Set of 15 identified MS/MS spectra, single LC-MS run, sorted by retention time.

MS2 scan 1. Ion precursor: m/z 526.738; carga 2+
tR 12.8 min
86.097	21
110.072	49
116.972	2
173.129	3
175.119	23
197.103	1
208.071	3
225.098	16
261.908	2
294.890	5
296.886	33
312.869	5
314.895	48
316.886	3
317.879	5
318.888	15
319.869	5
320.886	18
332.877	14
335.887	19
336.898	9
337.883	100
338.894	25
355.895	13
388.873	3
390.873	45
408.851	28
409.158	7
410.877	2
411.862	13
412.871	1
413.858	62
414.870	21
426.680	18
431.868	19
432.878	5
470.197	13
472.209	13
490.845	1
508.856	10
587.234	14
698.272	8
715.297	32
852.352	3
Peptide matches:
1. ISHQDC[Carbamidomethyl]HR - very high, 99%
Elemental formula: C41H65N17O14S
Backbone bonds with an ion: 6 of 7
Annotated peaks:
- 175.12: y1
- 472.21: y3
- 587.23: y4
- 715.30: y5
- 852.35: y6
- 426.68: y6²⁺
- 470.20: y7²⁺
- 698.27: y5-NH3
- 173.13: a2
- 86.10: L/I immonium
- 110.07: H immonium

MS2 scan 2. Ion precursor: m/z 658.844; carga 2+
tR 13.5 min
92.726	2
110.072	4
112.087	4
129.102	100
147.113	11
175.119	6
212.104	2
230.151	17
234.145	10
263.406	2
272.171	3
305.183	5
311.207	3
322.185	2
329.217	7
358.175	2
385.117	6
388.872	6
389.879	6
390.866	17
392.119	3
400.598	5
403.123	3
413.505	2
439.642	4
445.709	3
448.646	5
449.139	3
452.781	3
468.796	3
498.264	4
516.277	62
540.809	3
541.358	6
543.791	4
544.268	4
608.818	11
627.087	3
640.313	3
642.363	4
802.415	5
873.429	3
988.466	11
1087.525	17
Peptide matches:
1. TKVDKNDPNASK - very high, 99%
Elemental formula: C54H93N17O21
Backbone bonds with an ion: 7 of 11
Annotated peaks:
- 147.11: y1
- 234.15: y2
- 305.18: y3
- 516.28: y5
- 873.43: y8
- 988.47: y9
- 1087.53: y10
- 544.27: y10²⁺
- 230.15: b2
- 329.22: b3
- 129.10: y1-H2O
- 498.26: y5-H2O
- 311.21: b3-H2O

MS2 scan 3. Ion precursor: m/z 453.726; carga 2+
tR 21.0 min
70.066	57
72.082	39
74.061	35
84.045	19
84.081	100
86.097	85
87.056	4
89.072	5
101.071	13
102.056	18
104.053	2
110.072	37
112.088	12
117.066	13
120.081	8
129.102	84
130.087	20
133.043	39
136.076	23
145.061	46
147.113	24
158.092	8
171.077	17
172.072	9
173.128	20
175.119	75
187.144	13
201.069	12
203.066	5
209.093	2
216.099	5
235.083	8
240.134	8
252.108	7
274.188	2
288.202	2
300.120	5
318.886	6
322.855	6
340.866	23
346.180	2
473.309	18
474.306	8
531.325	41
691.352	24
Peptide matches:
1. SGAC[Carbamidomethyl]GTVVR - very high, 99%
Elemental formula: C35H63N13O13S
Backbone bonds with an ion: 6 of 8
Annotated peaks:
- 175.12: y1
- 274.19: y2
- 474.31: y4
- 531.33: y5
- 691.35: y6
- 346.18: y6²⁺
- 145.06: b2
- 216.10: b3
- 158.09: y1-NH3
- 117.07: a2
- 72.08: V immonium
- 74.06: T immonium
- 112.09: R-NH3 immonium
- 133.04: C(cam) immonium

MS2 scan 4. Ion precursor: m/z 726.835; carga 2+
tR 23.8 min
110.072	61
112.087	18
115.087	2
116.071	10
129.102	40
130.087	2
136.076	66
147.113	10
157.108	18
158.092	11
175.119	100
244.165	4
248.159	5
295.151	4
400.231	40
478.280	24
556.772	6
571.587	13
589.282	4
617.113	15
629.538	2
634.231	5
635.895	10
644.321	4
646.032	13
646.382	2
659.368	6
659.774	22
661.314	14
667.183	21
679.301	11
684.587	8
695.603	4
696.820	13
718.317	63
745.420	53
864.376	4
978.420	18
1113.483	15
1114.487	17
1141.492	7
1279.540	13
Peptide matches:
1. RNETAYENYHR - very high, 99%
Elemental formula: C61H89N21O21
Backbone bonds with an ion: 5 of 10
Annotated peaks:
- 175.12: y1
- 589.28: y4
- 718.32: y5
- 864.38: b7
- 978.42: b8
- 1141.49: b9
- 157.11: y1-H2O
- 158.09: y1-NH3
- 295.15: y2-NH3
- 1279.54: y10-NH3
- 1113.48: a9
- 110.07: H immonium
- 112.09: R-NH3 immonium
- 136.08: Y immonium
- 1114.49: a9 iso1

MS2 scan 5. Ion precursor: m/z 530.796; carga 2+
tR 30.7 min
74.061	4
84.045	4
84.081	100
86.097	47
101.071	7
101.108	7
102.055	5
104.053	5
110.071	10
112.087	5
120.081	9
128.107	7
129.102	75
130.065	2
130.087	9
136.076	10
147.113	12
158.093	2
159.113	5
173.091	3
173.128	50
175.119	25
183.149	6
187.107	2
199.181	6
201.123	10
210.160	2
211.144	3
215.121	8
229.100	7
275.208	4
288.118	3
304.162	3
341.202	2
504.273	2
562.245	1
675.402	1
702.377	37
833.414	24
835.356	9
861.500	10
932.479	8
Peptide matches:
1. KVMPTSLER - very high, 99%
Elemental formula: C45H81N13O14S
Backbone bonds with an ion: 6 of 8
Annotated peaks:
- 175.12: y1
- 304.16: y2
- 504.27: y4
- 702.38: y6
- 833.41: y7
- 932.48: y8
- 158.09: y1-NH3
- 210.16: b2-H2O
- 211.14: b2-NH3
- 341.20: b3-H2O
- 101.11: a1
- 74.06: T immonium
- 84.05: E-H2O immonium
- 84.08: K-NH3 immonium
- 86.10: L/I immonium
- 102.06: E immonium
- 104.05: M immonium
- 112.09: R-NH3 immonium

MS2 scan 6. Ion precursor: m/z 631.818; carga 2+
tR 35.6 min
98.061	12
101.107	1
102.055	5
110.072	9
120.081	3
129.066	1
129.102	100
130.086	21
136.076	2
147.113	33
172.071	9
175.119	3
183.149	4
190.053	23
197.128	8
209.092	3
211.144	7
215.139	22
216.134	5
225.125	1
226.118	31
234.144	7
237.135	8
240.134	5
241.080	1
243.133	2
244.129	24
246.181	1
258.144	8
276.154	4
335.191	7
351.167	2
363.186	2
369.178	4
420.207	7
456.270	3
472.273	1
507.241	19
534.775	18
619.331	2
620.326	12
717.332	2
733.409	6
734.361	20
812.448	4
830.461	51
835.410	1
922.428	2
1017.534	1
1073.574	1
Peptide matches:
1. [Acetyl]-M[Oxidation]DKPLLSGSEK - very high, 99%
Elemental formula: C53H91N13O20S
Backbone bonds with an ion: 9 of 10
Annotated peaks:
- 147.11: y1
- 276.15: y2
- 363.19: y3
- 420.21: y4
- 507.24: y5
- 620.33: y6
- 733.41: y7
- 830.46: y8
- 1073.57: y10
- 190.05: b1
- 129.10: y1-H2O
- 130.09: y1-NH3
- 258.14: y2-H2O
- 812.45: y8-H2O
- 241.08: b2-CH4SO
- 369.18: b3-CH4SO
- 101.11: K immonium
- 102.06: E immonium

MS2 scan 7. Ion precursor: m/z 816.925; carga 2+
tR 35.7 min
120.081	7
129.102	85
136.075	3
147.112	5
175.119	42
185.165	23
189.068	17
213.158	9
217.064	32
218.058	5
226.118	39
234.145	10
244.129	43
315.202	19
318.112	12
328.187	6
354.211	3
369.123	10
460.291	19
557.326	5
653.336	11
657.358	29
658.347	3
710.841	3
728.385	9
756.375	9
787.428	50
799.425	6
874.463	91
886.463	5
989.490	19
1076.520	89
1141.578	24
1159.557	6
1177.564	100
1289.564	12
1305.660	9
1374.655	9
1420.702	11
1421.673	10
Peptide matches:
1. VLDKTSDSPTEATLR - very high, 99%
Elemental formula: C68H117N19O27
Backbone bonds with an ion: 9 of 14
Annotated peaks:
- 175.12: y1
- 460.29: y4
- 787.43: y7
- 874.46: y8
- 989.49: y9
- 1076.52: y10
- 1177.56: y11
- 1305.66: y12
- 653.34: y12²⁺
- 1420.70: y13
- 710.84: y13²⁺
- 213.16: b2
- 328.19: b3
- 557.33: b5
- 1159.56: y11-H2O
- 185.17: a2
- 244.13: internal DK

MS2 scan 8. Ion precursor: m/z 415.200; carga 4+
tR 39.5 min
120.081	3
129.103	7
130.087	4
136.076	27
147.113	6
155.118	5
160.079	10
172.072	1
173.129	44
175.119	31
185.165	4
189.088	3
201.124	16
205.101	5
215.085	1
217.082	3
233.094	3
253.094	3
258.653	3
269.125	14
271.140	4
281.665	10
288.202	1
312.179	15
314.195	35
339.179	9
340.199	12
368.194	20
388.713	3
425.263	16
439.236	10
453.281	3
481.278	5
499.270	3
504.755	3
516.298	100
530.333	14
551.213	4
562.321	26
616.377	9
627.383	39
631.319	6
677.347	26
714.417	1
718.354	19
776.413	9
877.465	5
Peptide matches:
1. YSENGVMTVDHLHR - very high, 99%
Elemental formula: C70H108N22O23S
Backbone bonds with an ion: 9 of 13
Annotated peaks:
- 175.12: y1
- 312.18: y2
- 425.26: y3
- 562.32: y4
- 281.67: y4²⁺
- 677.35: y5
- 339.18: y5²⁺
- 776.41: y6
- 388.71: y6²⁺
- 877.47: y7
- 439.24: y7²⁺
- 504.76: y8²⁺
- 551.21: b5
- 233.09: b2-H2O
- 271.14: internal NGV
- 136.08: Y immonium

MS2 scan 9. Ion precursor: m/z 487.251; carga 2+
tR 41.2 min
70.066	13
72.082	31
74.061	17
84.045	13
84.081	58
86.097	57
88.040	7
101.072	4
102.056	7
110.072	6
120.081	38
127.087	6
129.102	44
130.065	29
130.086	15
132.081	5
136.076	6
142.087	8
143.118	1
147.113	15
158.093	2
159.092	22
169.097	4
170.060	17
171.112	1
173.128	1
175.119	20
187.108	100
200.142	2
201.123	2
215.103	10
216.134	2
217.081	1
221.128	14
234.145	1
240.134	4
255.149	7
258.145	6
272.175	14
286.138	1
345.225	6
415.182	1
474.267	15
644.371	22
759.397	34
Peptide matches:
1. DVDGIEVAR - very high, 99%
Elemental formula: C40H68N12O16
Backbone bonds with an ion: 5 of 8
Annotated peaks:
- 175.12: y1
- 345.23: y3
- 474.27: y4
- 644.37: y6
- 759.40: y7
- 215.10: b2
- 158.09: y1-NH3
- 88.04: a1
- 187.11: a2
- 143.12: internal GI-CO
- 171.11: internal GI
- 286.14: internal DGI
- 415.18: internal DGIE
- 72.08: V immonium
- 84.05: E-H2O immonium
- 86.10: L/I immonium
- 102.06: E immonium

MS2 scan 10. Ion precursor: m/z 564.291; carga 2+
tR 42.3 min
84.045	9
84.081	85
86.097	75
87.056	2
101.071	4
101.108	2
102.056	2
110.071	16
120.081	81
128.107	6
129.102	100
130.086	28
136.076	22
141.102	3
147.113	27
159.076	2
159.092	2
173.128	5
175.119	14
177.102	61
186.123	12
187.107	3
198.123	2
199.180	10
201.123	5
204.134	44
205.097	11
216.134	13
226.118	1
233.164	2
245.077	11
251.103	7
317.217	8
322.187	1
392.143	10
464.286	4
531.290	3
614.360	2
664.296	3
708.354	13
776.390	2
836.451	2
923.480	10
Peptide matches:
1. GFSKDEFLGK - very high, 99%
Elemental formula: C52H78N12O16
Backbone bonds with an ion: 7 of 9
Annotated peaks:
- 147.11: y1
- 204.13: y2
- 317.22: y3
- 464.29: y4
- 708.35: y6
- 836.45: y7
- 923.48: y8
- 205.10: b2
- 664.30: b6
- 129.10: y1-H2O
- 130.09: y1-NH3
- 186.12: y2-H2O
- 187.11: y2-NH3
- 177.10: a2
- 198.12: internal SK-H2O
- 216.13: internal SK
- 245.08: internal DE
- 392.14: internal DEF
- 84.05: E-H2O immonium
- 84.08: K-NH3 immonium
- 86.10: L/I immonium
- 101.11: K immonium
- 102.06: E immonium
- 120.08: F immonium

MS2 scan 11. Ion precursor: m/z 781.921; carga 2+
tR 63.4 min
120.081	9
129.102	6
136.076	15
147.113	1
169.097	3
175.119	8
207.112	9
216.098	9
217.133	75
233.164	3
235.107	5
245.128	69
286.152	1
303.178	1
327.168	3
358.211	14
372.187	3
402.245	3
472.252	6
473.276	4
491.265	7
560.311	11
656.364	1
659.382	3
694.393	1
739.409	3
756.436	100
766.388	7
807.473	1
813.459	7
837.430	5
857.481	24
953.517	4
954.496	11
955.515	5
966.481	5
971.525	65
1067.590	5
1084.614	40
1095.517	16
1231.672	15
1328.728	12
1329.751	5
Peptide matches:
1. YAPFLNTPVSAVQR - very high, 99%
Elemental formula: C72H111N19O20
Backbone bonds with an ion: 12 of 13
Taxon: Arabidopsis thaliana
Annotated peaks:
- 175.12: y1
- 303.18: y2
- 402.25: y3
- 473.28: y4
- 560.31: y5
- 659.38: y6
- 756.44: y7
- 857.48: y8
- 971.53: y9
- 1084.61: y10
- 1231.67: y11
- 1328.73: y12
- 235.11: b2
- 286.15: y2-NH3
- 739.41: y7-NH3
- 953.52: y9-H2O
- 954.50: y9-NH3
- 1067.59: y10-NH3
- 656.36: y12-NH3²⁺
- 207.11: a2
- 169.10: internal AP
- 216.10: internal NT
- 217.13: internal PF-CO
- 245.13: internal PF
- 358.21: internal PFL
- 472.25: internal PFLN
- 120.08: F immonium
- 136.08: Y immonium

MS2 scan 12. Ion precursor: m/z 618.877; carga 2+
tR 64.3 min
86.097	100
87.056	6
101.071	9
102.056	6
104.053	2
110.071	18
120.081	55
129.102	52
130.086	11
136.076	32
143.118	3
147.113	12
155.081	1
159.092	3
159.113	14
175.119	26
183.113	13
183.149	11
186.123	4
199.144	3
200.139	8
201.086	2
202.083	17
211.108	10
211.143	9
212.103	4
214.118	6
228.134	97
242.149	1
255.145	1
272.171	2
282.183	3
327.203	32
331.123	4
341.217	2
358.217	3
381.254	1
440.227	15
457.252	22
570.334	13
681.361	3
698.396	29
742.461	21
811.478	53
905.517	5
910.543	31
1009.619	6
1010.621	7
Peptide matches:
1. LNVVIQLPNAR - very high, 99%
Elemental formula: C55H97N17O15
Backbone bonds with an ion: 7 of 10
Annotated peaks:
- 175.12: y1
- 457.25: y4
- 570.33: y5
- 698.40: y6
- 811.48: y7
- 910.54: y8
- 1009.62: y9
- 228.13: b2
- 327.20: b3
- 440.23: y4-NH3
- 681.36: y6-NH3
- 211.11: b2-NH3
- 200.14: a2
- 183.15: internal LP-CO
- 186.12: internal NV-CO
- 199.14: internal VV
- 211.14: internal LP
- 212.10: internal PN
- 214.12: internal NV
- 242.15: internal IQ
- 341.22: internal VIQ
- 86.10: L/I immonium
- 87.06: N immonium
- 101.07: Q immonium
- 1010.62: y9 iso1

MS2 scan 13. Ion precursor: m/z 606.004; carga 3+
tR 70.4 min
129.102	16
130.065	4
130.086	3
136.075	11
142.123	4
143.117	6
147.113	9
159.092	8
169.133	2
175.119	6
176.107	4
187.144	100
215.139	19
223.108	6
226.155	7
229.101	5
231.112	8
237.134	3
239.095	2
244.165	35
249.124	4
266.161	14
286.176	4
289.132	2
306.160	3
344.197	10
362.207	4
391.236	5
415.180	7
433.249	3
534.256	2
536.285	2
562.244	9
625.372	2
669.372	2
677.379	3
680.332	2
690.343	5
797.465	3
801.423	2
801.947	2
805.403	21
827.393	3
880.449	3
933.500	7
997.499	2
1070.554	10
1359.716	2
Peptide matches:
1. TLFTLAVHKPMWFPK - very high, 99%
Elemental formula: C90H134N20O18S
Backbone bonds with an ion: 9 of 14
Annotated peaks:
- 147.11: y1
- 244.17: y2
- 391.24: y3
- 805.40: y6
- 933.50: y7
- 1070.55: y8
- 677.38: y11²⁺
- 801.42: y13²⁺
- 215.14: b2
- 362.21: b3
- 129.10: y1-H2O
- 130.09: y1-NH3
- 226.16: y2-H2O
- 344.20: b3-H2O
- 433.25: b8-H2O²⁺
- 187.14: a2
- 229.10: internal PM
- 231.11: internal FT-H2O
- 237.13: internal VH
- 249.12: internal FT
- 266.16: internal HK
- 286.18: internal TLA
- 415.18: internal PMW
- 562.24: internal PMWF
- 159.09: W immonium

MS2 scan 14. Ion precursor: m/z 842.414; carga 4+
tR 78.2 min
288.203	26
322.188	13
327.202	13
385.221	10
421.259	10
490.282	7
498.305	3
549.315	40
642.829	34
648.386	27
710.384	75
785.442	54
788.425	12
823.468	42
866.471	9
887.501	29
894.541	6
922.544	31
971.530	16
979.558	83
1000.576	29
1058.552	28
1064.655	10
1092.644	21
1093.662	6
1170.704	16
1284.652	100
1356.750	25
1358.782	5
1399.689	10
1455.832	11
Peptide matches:
1. IDRIPDIVGLSEASSANDNDPESWHVQVFR - very high, 99%
Elemental formula: C146H224N42O50
Backbone bonds with an ion: 16 of 29
Annotated peaks:
- 322.19: y2
- 421.26: y3
- 549.32: y4
- 648.39: y5
- 785.44: y6
- 971.53: y7
- 1058.55: y8
- 1284.65: y10
- 642.83: y10²⁺
- 1399.69: y11
- 385.22: b3
- 498.31: b4
- 710.38: b6
- 823.47: b7
- 922.54: b8
- 979.56: b9
- 490.28: b9²⁺
- 1092.64: b10
- 894.54: a8
- 1064.66: a10
- 327.20: internal VQV

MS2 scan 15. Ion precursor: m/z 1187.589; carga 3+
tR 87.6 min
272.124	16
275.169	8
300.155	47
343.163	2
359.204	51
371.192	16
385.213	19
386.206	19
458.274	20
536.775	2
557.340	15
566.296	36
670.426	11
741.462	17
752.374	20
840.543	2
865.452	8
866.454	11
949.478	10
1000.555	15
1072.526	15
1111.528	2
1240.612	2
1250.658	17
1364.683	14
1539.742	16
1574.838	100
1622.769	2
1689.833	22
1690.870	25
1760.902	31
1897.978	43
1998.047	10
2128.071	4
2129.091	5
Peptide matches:
1. VEAALGSSNYVDNIMVHADPINSYC[Carbamidomethyl]VALVVPSR - very high, 99%
Elemental formula: C155H246N42O50S2
Backbone bonds with an ion: 15 of 32
Annotated peaks:
- 359.20: y3
- 458.27: y4
- 557.34: y5
- 670.43: y6
- 741.46: y7
- 840.54: y8
- 1000.56: y9
- 1250.66: y11
- 1364.68: y12
- 1574.84: y14
- 1760.90: y16
- 1897.98: y17
- 949.48: y17²⁺
- 2128.07: y19
- 300.16: b3
- 371.19: b4
- 272.12: internal EAA
- 343.16: internal DNI
- 2129.09: y19 iso1

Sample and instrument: Organism of origin: Arabidopsis thaliana. Sample details: strain: Col-0; material: roots; treatment: naphthyl acetic acid; dose: 5 µM; time: 3 days after treatment (17 days growth); medium: 0.3x Murashige and Skoog, 1% sucrose, liquid; extract: anti-GFP co-immunoprecipitation of crosslinked microsomes. The peptides result from digestion with trypsin. The experiment used Q Exactive as its mass spectrometer.